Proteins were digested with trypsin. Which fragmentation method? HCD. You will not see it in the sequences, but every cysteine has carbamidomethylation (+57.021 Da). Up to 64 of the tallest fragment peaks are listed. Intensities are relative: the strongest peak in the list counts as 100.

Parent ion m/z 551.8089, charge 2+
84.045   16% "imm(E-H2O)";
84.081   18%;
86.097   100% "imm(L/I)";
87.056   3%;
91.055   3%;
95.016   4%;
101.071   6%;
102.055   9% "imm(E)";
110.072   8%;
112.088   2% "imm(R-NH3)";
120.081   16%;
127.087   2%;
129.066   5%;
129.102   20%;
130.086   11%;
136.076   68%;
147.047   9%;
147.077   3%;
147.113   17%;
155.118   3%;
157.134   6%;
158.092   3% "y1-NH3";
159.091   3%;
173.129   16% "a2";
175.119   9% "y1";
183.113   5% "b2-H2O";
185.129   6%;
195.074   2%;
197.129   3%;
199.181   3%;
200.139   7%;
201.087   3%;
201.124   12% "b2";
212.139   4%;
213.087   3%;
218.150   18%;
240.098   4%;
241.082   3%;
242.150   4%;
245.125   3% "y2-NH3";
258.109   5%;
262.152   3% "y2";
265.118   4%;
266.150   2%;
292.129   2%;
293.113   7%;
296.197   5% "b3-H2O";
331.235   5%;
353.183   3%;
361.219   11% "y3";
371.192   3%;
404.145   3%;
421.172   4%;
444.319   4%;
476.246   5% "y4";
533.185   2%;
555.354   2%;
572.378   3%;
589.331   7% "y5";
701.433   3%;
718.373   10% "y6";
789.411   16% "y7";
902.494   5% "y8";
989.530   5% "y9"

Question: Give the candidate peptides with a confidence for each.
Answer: LSLAELDVSR - high

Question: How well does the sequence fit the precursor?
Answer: Calculated m/z: 551.8088; error: +0.2 ppm.

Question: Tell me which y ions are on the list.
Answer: y1, y2, y3, y4, y5, y6, y7, y8 and y9.

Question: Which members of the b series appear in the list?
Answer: b2.